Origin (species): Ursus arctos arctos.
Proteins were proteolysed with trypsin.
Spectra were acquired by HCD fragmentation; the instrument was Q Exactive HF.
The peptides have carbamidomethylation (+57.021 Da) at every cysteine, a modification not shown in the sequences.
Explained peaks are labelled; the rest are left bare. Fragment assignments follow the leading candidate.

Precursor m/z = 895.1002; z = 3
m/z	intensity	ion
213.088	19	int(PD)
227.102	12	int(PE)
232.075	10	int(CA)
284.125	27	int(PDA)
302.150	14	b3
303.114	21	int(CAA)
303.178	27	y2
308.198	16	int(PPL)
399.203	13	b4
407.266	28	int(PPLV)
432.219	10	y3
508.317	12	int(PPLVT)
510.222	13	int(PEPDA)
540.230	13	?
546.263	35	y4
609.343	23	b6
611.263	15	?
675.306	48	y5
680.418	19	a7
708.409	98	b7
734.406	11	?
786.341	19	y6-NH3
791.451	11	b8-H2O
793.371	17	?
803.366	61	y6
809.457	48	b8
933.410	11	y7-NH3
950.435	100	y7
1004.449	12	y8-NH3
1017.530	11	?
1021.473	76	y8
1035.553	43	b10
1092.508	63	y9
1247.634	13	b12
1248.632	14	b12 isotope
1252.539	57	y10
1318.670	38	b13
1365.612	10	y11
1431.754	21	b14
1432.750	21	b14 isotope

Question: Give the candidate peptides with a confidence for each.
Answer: PGFPPLVTPEPDALCAAFQENEQR
Probability correct: 99%

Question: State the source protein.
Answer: Albumin (ALB, A0A452QRW5, Ursus americanus), residues 131 to 154; the same sequence is also encoded elsewhere (other genes: 1).

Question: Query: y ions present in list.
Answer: y2, y3, y4, y5, y6, y7, y8, y9, y10 and y11.